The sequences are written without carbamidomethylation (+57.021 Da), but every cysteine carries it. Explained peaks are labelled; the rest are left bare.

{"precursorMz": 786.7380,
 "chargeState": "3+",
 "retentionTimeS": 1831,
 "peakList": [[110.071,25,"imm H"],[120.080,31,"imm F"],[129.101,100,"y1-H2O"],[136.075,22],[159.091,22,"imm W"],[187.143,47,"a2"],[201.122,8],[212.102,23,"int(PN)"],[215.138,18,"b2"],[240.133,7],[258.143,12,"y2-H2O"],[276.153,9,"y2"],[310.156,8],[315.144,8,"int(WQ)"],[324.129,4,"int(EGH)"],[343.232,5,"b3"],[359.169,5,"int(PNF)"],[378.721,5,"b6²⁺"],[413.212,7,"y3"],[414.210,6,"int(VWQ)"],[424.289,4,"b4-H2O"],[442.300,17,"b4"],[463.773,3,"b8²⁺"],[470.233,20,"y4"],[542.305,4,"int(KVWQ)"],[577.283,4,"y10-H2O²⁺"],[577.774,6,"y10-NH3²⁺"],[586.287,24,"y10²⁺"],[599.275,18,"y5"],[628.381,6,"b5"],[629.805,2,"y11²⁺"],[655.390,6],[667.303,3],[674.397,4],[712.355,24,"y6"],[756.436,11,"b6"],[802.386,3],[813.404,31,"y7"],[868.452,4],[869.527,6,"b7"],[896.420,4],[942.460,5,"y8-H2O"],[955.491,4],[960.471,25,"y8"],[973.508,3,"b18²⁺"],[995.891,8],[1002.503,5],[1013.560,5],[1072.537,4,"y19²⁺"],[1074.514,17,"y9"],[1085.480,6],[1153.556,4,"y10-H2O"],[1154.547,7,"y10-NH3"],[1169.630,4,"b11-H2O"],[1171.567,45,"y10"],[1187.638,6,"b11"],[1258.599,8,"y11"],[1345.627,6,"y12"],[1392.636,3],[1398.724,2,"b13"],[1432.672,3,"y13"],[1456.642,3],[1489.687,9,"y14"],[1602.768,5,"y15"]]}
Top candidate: TIKVWQLGSSSPNFTLEGHEK (near certain, 99%)
PTMs: none
Monoisotopic mass: 2357.2016 Da
Precursor error: -4.0 ppm
Intensity explained: 87%
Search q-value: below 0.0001
Organism: Homo sapiens
Neutral mass: 2357.192 Da

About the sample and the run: The sample was sourced from Homo sapiens. The digest was prepared with trypsin. Frag. method: HCD.